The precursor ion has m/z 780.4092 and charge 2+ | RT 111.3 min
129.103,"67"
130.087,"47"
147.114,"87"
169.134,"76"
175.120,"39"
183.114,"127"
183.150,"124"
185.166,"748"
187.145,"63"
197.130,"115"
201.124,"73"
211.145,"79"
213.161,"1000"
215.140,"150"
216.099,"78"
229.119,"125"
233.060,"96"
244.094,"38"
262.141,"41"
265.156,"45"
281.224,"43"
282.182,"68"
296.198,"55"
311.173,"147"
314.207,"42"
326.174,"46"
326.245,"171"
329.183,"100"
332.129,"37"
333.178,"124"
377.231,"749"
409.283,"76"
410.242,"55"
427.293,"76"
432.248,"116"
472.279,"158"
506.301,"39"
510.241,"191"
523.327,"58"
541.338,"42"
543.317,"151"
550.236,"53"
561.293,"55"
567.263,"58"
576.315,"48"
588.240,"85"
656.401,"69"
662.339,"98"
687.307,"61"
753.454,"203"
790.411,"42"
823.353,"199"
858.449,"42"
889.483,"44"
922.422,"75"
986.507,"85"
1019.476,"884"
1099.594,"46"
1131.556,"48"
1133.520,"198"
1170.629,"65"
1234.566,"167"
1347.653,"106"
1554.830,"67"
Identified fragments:
129.10: y1-18
130.09: y1-17
147.11: y1
185.17: a2
213.16: b2
296.20: int(VLT-18)
314.21: int(VLT)
326.25: b3
333.18: y3
409.28: b4-18
427.29: b4
432.25: y4
561.29: y5
567.26: y10^2
662.34: y6
1133.52: y10
1234.57: y11
1347.65: y12
Peptide: IVLTN[Deamidated]PVC[Carbamidomethyl]TEVGEK 0.99
Chemical formula: C67H114N16O24S; Calculated monoisotopic mass: 1558.7913 Da; Error: +8.1 ppm; Cleavages seen: 8 of 13; Measured neutral mass: 1558.804 Da; Residues the ladder does not order: I1-V2, N5-C8, G12-E13

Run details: The sample was prepared from Homo sapiens. Digestion enzyme: trypsin. The experiment used HCD for fragmentation.